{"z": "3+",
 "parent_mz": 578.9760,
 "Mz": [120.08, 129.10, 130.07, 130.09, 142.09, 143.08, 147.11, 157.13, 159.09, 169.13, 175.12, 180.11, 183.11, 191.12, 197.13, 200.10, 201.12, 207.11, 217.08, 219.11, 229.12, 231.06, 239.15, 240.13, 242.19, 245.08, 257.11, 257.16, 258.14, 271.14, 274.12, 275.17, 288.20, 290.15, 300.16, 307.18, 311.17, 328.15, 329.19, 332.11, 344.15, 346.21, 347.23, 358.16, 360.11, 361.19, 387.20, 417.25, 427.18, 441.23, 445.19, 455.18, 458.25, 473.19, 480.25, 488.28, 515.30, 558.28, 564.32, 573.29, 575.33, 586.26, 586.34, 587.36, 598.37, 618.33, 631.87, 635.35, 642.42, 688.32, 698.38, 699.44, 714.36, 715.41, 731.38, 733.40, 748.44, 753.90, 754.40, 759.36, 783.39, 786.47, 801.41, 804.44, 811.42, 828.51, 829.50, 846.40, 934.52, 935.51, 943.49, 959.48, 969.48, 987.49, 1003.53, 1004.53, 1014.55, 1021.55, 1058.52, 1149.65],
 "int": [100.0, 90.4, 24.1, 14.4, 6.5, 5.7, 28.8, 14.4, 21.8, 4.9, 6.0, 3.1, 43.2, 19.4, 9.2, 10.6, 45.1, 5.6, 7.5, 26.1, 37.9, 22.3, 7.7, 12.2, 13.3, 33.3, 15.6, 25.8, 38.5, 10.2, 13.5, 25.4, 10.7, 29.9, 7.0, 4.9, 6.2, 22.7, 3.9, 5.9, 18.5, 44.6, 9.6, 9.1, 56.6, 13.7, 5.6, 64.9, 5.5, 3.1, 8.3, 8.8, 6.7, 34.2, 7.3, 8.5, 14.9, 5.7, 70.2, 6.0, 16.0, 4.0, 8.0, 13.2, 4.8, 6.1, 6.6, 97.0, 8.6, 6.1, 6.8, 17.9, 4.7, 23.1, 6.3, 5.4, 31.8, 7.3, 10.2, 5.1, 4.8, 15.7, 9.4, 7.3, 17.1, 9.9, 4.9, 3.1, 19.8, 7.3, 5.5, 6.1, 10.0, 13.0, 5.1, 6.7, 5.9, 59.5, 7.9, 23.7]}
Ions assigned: 147.11 y(1) +K; 275.17 y(2) +Q; 346.21 y(3) +A; 417.25 y(4) +A; 564.32 y(5) +F; 635.35 y(6) +A; 748.44 y(7) +L; 934.52 y(8) +W; 1021.55 y(9) +S; 1149.65 y(10) +K; 575.33 y(10)(2+); 631.87 y(11)(2+) +I; 753.90 y(13)(2+) +DE; 811.42 y(14)(2+) +D; 229.12 b(2) +LD; 344.15 b(3) +D; 473.19 b(4) +E; 801.41 b(7) +IKS; 987.49 b(8) +W; 129.10 y(1)-18; 130.09 y(1)-17; 257.16 y(2)-18; 258.14 y(2)-17; 329.19 y(3)-17; 618.33 y(6)-17; 1003.53 y(9)-18; 1004.53 y(9)-17; 455.18 b(4)-18; 783.39 b(7)-18; 969.48 b(8)-18; 201.12 a(2); 445.19 a(4); 143.08 int(AA); 191.12 int(AF-28); 200.10 int(AQ); 217.08 int(DE-28); 219.11 int(AF); 231.06 int(DD); 242.19 int(IK); 245.08 int(DE); 271.14 int(AAQ); 274.12 int(SW); 290.15 int(AFA); 358.16 int(DEI); 360.11 int(DDE); 361.19 int(AFAA); 387.20 int(SWL); 515.30 int(IKSW); 120.08 imm. F; 159.09 imm. W; 754.40 y(13)(2+) M+1
Match: LDDEIKSWLAFAAQK
Confidence: high
Theoretical neutral mass: 1733.8988 Da
Precursor mass error: +4.2 ppm
Share of listed intensity explained: 75%
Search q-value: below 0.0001
Observed mass: 1733.906 Da
Residues the ladder does not order: none

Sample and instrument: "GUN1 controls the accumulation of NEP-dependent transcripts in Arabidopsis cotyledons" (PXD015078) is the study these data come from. Material from Arabidopsis thaliana was analysed. Digestion: trypsin. MS/MS acquired on Q Exactive.